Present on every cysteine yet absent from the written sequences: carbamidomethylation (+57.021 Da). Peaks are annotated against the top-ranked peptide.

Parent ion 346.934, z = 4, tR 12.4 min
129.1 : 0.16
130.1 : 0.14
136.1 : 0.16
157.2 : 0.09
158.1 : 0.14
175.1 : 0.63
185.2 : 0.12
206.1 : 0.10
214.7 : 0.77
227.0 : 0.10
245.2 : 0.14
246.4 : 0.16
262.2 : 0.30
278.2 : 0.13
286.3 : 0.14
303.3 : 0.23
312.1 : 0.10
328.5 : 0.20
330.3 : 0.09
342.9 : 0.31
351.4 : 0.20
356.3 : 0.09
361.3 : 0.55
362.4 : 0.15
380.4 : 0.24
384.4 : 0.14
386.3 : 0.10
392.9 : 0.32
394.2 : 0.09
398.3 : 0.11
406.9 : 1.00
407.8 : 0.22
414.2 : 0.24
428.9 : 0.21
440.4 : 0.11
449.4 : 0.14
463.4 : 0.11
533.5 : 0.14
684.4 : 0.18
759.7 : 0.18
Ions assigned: 175.1 y_1 | 262.2 y_2 | 361.3 y_3 | 351.4 y_6^2 | 684.4 b_5 | 406.9 b_6^2 | 463.4 b_7^2 | 157.2 y_1-18 | 245.2 y_2-17 or b_2-17 | 278.2 b_4^2 or y_5-18^2 | 362.4 y_3 iso1
Ranking: {"TCRHEQLVVSR": "high"}
Monoisotopic mass: 1383.7041 Da
Intensity explained: 40%
Bond coverage: 6 of 10
Measured neutral mass: 1383.707 Da
Order taken from the database: T1-E5

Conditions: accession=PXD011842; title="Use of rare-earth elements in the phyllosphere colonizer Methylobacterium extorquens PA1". Sampled organism(s): Methylorubrum extorquens PA1. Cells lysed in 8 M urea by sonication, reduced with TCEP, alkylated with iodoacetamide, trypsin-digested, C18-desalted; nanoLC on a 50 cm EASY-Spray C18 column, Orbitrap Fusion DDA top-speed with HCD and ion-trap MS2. The sample: strain: PA1; material: bacterial cells. Peptides were produced with trypsin as the protease. Recorded with HCD fragmentation (instrument: Orbitrap Fusion). Fragment m/z values are accurate only to about 0.5.